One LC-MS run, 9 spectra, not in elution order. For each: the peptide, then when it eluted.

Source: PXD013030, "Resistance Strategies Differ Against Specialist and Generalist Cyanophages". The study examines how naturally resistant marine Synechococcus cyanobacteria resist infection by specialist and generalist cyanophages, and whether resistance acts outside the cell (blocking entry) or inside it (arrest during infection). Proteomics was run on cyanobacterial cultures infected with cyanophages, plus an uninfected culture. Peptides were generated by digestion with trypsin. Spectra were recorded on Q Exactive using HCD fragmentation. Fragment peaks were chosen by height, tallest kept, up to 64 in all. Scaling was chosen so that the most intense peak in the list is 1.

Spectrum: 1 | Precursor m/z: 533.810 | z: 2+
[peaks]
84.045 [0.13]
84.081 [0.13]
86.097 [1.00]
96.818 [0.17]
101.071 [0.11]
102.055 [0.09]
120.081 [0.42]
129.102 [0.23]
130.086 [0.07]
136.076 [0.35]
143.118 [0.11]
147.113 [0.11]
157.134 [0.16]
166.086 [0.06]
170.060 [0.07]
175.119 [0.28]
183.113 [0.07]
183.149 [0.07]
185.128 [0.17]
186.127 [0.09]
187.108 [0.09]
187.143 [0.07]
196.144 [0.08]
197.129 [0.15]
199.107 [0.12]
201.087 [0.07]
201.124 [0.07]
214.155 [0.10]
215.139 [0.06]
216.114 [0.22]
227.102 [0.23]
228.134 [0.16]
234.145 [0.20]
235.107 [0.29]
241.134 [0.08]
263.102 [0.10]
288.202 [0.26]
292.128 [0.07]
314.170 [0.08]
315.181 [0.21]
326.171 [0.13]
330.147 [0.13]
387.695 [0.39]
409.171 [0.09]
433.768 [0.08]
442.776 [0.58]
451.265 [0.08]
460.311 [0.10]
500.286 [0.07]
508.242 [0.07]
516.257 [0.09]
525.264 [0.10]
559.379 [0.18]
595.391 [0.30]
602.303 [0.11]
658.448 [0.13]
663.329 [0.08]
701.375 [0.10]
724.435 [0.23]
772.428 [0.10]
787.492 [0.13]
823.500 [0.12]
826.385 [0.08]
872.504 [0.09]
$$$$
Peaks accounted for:
* 147.113 = y1 +K
* 234.145 = y2 +S
* 460.311 = y4 +LI
* 559.379 = y5 +V
* 658.448 = y6 +V
* 787.492 = y7 +E
* 442.776 = y8++ +P
* 409.171 = b4
* 508.242 = b5 +V
* 129.102 = y1-H2O
* 130.086 = y1-NH3
* 433.768 = y8-H2O++
* 263.102 = b3-NH3
* 84.045 = a1
* 326.171 = int(PEV)
* 84.081 = immonium K-NH3
* 86.097 = immonium L/I
* 101.071 = immonium Q
* 102.055 = immonium E
Top candidate: (-17.03)-QAPEVVLISK
Probability correct: 99%
Next best: none in contention
Elution time: 151.0 minutes

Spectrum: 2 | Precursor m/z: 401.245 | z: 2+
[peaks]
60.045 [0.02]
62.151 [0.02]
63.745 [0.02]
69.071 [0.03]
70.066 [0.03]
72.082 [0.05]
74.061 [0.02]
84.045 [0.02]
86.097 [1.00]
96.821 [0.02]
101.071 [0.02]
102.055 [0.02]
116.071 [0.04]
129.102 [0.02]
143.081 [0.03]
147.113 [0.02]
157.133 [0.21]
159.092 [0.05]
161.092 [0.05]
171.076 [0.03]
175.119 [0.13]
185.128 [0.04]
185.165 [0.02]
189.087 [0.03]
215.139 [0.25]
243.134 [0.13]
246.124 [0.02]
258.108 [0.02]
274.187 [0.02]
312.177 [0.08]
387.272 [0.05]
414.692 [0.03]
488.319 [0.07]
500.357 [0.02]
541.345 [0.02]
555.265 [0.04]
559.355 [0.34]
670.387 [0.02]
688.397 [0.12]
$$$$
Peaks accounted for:
* 175.119 = y1 +R
* 274.187 = y2 +V
* 387.272 = y3 +L
* 488.319 = y4 +T
* 559.355 = y5 +A
* 688.397 = y6 +E
* 243.134 = b2 +IE
* 541.345 = y5-H2O
* 670.387 = y6-H2O
* 215.139 = a2
* 72.082 = immonium V
* 74.061 = immonium T
* 84.045 = immonium E-H2O
* 86.097 = immonium L/I
* 102.055 = immonium E
Top candidate: IEATLVR
Probability correct: 99%
Next best: none in contention
Elution time: 71.2 minutes

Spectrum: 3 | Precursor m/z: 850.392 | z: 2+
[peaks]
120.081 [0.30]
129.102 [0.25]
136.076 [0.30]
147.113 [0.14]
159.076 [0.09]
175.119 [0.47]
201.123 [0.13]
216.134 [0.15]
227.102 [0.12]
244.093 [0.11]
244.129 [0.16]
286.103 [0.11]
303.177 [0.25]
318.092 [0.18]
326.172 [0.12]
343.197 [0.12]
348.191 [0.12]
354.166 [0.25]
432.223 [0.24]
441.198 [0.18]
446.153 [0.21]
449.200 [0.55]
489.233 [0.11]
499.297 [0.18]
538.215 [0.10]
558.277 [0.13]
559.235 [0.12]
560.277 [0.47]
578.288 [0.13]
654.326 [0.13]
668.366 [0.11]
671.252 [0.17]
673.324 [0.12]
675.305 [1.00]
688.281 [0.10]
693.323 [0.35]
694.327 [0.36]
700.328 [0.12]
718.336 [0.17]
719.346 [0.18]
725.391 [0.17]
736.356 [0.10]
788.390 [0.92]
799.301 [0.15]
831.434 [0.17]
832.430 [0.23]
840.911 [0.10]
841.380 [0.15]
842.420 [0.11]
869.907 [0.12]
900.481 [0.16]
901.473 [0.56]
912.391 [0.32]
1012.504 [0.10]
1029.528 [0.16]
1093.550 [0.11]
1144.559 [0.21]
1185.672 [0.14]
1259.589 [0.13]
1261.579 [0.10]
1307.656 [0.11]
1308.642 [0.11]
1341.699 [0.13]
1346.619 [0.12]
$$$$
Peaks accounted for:
* 175.119 = y1 +R
* 303.177 = y2 +Q
* 432.223 = y3 +E
* 560.277 = y4 +Q
* 675.305 = y5 +D
* 788.390 = y6 +L
* 901.473 = y7 +L
* 1029.528 = y8 +Q
* 1144.559 = y9 +D
* 1259.589 = y10 +D
* 1346.619 = y11 +S
* 354.166 = b3 +(-17.03)-QEI
* 441.198 = b4 +S
* 671.252 = b6 +DD
* 912.391 = b8 +QL
* 1012.504 = y8-NH3
* 538.215 = b5-H2O
* 326.172 = a3
* 841.380 = precursor-H2O++
* 201.123 = int(IS)
* 244.093 = int(DQ)
* 318.092 = int(SDD)
* 446.153 = int(SDDQ)
Top candidate: (-17.03)-QEISDDQLLDQEQR
Probability correct: 99%
Next best: none in contention
Elution time: 142.3 minutes

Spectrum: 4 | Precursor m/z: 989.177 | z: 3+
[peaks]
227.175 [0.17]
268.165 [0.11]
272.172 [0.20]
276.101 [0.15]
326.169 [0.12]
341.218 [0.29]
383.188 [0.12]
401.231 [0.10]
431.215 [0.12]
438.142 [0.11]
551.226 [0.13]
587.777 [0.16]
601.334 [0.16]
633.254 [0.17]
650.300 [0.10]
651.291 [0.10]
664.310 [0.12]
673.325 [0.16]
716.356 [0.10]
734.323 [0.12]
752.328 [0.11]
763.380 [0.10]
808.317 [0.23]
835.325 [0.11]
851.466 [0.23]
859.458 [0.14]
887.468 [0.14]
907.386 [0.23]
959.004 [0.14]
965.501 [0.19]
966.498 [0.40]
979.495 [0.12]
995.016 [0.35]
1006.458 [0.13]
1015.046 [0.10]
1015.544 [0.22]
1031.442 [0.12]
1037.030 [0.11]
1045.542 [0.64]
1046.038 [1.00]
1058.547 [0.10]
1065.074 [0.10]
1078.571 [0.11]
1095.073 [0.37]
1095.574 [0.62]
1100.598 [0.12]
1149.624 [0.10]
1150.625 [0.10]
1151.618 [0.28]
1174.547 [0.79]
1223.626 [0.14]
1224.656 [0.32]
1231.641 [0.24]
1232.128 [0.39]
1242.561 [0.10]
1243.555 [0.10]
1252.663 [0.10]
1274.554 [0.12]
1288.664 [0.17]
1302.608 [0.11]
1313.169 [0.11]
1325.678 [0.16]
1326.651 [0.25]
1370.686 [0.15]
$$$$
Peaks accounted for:
* 851.466 = y7
* 965.501 = y8 +N
* 1149.624 = y10 +AI
* 887.468 = y16++
* 966.498 = y18++ +GT
* 995.016 = y19++ +G
* 1045.542 = y20++ +T
* 1095.073 = y21++ +V
* 1151.618 = y22++ +L
* 1231.641 = y23++ +C(+57.02)
* 1313.169 = y24++ +Y
* 227.175 = b2 +LI
* 341.218 = b3 +N
* 664.310 = b5 +YC(+57.02)
* 1037.030 = y20-NH3++
* 268.165 = int(GPL)
* 326.169 = int(PLD)
* 438.142 = int(NYC(+57.02))
* 551.226 = int(INYC(+57.02))
* 1046.038 = y20++ iso1
* 1095.574 = y21++ iso1
* 1150.625 = y10 iso1
Top candidate: LINYC(+57.02)LVTGGTGPLDELAINGQKEVYK
Probability correct: 90%
Next best: none in contention
Elution time: 202.3 minutes

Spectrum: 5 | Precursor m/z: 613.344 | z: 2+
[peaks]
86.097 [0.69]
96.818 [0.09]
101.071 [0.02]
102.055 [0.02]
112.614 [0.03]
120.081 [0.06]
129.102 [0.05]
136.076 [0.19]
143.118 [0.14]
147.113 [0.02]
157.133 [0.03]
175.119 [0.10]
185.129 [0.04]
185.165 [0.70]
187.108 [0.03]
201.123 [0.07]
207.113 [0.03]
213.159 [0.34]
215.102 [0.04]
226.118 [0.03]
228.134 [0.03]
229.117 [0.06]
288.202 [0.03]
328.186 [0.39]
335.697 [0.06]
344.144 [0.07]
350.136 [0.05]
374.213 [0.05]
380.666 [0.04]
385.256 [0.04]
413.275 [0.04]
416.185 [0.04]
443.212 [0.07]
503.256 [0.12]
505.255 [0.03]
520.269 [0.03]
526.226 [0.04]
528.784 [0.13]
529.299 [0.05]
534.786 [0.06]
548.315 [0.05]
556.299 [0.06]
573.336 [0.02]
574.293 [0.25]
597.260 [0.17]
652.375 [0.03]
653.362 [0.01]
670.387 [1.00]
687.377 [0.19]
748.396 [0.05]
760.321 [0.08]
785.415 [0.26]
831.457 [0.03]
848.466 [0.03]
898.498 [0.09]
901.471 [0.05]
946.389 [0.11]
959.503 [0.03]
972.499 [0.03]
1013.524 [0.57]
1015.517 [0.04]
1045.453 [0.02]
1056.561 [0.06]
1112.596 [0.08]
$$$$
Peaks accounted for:
* 175.119 = y1 +R
* 288.202 = y2 +L
* 385.256 = y3 +P
* 573.336 = y5 +TS
* 670.387 = y6 +P
* 335.697 = y6++
* 785.415 = y7 +D
* 898.498 = y8 +L
* 1013.524 = y9 +D
* 1112.596 = y10 +V
* 213.159 = b2 +IV
* 328.186 = b3 +D
* 556.299 = b5 +LD
* 652.375 = y6-H2O
* 185.165 = a2
* 187.108 = int(VD-CO)
* 201.123 = int(DL-CO)
* 215.102 = int(VD)
* 229.117 = int(DL)
* 344.144 = int(DLD)
* 443.212 = int(VDLD)
* 86.097 = immonium L/I
Top candidate: IVDLDPTSPLR
Probability correct: 99%
Next best: none in contention
Elution time: 133.8 minutes

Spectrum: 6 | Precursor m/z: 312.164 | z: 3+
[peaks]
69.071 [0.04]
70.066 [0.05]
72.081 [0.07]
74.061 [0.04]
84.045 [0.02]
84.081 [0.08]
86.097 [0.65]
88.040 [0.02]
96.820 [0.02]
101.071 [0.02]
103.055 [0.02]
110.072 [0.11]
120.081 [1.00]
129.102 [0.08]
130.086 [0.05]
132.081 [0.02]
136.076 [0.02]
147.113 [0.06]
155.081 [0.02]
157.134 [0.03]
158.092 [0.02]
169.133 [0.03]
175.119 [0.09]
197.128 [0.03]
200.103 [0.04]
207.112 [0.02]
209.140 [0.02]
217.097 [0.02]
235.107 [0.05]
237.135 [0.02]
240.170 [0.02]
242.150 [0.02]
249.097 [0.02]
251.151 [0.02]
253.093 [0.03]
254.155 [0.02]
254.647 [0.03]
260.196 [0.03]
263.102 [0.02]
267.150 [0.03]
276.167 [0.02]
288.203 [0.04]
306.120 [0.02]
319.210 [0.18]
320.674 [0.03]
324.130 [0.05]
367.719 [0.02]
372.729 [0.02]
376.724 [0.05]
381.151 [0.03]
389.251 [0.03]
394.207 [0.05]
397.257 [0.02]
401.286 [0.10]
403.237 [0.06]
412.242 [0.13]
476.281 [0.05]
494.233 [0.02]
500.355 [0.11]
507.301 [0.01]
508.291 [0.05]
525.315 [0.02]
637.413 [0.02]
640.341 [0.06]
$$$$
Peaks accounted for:
* 147.113 = y1 +K
* 74.061 = y1++
* 260.196 = y2 +L
* 397.257 = y3 +H
* 525.315 = y4 +Q
* 640.341 = y5 +D
* 320.674 = y5++
* 394.207 = y6++ +F
* 129.102 = y1-H2O
* 130.086 = y1-NH3
* 507.301 = y4-H2O
* 508.291 = y4-NH3
* 254.647 = y4-NH3++
* 267.150 = a2
* 235.107 = int(FD-CO)
* 251.151 = int(HL)
* 263.102 = int(FD)
* 381.151 = int(DQH)
* 494.233 = int(DQHL)
* 84.045 = immonium Q-NH3
* 84.081 = immonium K-NH3
* 86.097 = immonium L/I
* 88.040 = immonium D
* 101.071 = immonium Q
* 110.072 = immonium H
* 120.081 = immonium F
Top candidate: FFDQHLK
Probability correct: 99%
Next best: none in contention
Elution time: 73.3 minutes

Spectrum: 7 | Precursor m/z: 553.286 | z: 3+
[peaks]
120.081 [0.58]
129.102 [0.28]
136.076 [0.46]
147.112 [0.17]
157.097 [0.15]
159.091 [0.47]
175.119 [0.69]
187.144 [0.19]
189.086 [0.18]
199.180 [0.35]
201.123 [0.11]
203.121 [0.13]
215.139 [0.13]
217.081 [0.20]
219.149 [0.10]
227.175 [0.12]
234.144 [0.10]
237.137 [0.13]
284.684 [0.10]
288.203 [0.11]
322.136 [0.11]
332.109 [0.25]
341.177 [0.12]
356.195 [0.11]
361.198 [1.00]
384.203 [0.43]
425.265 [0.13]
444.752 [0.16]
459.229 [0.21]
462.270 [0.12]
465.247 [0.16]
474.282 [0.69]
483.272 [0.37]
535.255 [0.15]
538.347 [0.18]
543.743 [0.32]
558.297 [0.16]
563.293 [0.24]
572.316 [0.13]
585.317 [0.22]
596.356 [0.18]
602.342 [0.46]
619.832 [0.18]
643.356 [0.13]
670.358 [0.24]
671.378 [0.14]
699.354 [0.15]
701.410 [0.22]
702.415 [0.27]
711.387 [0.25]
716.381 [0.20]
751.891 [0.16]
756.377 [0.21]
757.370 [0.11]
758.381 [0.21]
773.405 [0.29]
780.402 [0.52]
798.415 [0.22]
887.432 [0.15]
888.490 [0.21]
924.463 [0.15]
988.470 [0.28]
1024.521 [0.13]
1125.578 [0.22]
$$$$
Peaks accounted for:
* 175.119 = y1 +R
* 361.198 = y2 +W
* 474.282 = y3 +L
* 602.342 = y4 +Q
* 716.381 = y5 +N
* 773.405 = y6 +G
* 384.203 = b3 +FVH
* 483.272 = b4 +V
* 596.356 = b5 +I
* 711.387 = b6 +D
* 356.195 = b6++
* 798.415 = b7 +S
* 585.317 = y4-NH3
* 699.354 = y5-NH3
* 756.377 = y6-NH3
* 780.402 = b7-H2O
* 924.463 = b9-H2O
* 219.149 = a2
* 237.137 = int(VH)
* 465.247 = int(HVID)
* 120.081 = immonium F
* 159.091 = immonium W
Top candidate: FVHVIDSSGNQLWR
Probability correct: 99%
Next best: none in contention
Elution time: 141.3 minutes

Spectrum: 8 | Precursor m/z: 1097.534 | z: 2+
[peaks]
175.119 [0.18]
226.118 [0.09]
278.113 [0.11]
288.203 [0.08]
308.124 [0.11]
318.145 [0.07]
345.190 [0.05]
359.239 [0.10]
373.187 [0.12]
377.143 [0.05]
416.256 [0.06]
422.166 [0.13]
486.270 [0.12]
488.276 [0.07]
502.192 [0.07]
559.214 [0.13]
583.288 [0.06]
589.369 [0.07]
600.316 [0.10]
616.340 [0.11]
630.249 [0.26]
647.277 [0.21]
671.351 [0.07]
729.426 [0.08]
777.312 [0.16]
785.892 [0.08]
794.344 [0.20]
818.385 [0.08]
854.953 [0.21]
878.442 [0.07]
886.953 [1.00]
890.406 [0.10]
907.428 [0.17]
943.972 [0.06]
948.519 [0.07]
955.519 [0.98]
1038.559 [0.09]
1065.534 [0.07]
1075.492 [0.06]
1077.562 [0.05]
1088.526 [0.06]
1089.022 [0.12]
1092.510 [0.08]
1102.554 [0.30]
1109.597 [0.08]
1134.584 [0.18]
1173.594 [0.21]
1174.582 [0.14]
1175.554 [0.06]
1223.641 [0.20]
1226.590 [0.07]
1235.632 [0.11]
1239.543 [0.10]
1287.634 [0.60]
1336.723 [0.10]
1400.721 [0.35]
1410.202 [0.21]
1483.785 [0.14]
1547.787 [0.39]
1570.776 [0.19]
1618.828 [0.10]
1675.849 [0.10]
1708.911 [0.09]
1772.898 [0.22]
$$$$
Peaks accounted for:
* 175.119 = y1 +R
* 288.203 = y2 +L
* 359.239 = y3 +A
* 616.340 = y5 +QE
* 729.426 = y6 +L
* 955.519 = y8 +PE
* 1102.554 = y9 +M(+15.99)
* 1173.594 = y10 +A
* 1287.634 = y11 +N
* 1400.721 = y12 +I
* 1547.787 = y13 +F
* 1618.828 = y14 +A
* 1675.849 = y15 +G
* 1772.898 = y16 +P
* 886.953 = y16++
* 943.972 = y17++ +N
* 308.124 = b3 +SGY
* 422.166 = b4 +N
* 647.277 = b7 +PGA
* 794.344 = b8 +F
* 907.428 = b9 +I
* 1092.510 = b11 +NA
* 1239.543 = b12 +M(+15.99)
* 1038.559 = y9-CH4SO
* 1109.597 = y10-CH4SO
* 1223.641 = y11-CH4SO
* 1336.723 = y12-CH4SO
* 1483.785 = y13-CH4SO
* 854.953 = y16-CH4SO++
* 878.442 = y16-NH3++
* 502.192 = b5-NH3
* 559.214 = b6-NH3
* 630.249 = b7-NH3
* 777.312 = b8-NH3
* 890.406 = b9-NH3
* 1075.492 = b11-NH3
* 1175.554 = b12-CH4SO
* 1065.534 = precursor-CH4SO++
* 1088.526 = precursor-H2O++
* 1089.022 = precursor-NH3++
* 226.118 = int(PGA)
* 278.113 = int(YN)
* 373.187 = int(PGAF)
* 486.270 = int(PGAFI)
* 600.316 = int(PGAFIN)
Top candidate: SGYNPGAFINAM(+15.99)PELQEALR
Probability correct: 99%
Next best: none in contention
Elution time: 194.8 minutes

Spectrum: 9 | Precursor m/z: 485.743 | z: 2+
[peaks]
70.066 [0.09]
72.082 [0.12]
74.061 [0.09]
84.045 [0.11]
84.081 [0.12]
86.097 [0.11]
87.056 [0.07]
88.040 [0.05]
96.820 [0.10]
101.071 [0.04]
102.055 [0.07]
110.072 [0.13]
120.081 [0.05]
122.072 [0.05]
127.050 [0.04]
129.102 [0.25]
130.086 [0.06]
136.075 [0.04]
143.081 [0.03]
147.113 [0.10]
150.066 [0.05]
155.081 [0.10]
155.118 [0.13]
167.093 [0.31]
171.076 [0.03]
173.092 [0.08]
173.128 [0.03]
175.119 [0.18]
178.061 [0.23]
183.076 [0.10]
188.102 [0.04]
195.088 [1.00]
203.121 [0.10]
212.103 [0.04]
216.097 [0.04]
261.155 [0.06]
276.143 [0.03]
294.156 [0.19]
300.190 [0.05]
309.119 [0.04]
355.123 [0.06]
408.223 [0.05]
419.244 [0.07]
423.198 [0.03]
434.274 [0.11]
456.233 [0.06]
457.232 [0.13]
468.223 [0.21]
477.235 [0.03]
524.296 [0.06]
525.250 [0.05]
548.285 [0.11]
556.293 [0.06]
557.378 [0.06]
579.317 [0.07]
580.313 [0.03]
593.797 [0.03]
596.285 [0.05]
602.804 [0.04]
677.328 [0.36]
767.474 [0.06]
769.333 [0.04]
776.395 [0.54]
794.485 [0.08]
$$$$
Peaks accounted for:
* 175.119 = y1 +R
* 419.244 = y3 +MI
* 548.285 = y4 +E
* 677.328 = y5 +E
* 776.395 = y6 +V
* 457.232 = y7++ +H
* 195.088 = b2 +GH
* 294.156 = b3 +V
* 423.198 = b4 +E
* 212.103 = b4++
* 276.143 = b3-H2O
* 167.093 = a2
* 72.082 = immonium V
* 84.045 = immonium E-H2O
* 86.097 = immonium L/I
* 102.055 = immonium E
* 110.072 = immonium H
Top candidate: GHVEEMIR
Probability correct: 99%
Next best: none in contention
Elution time: 57.8 minutes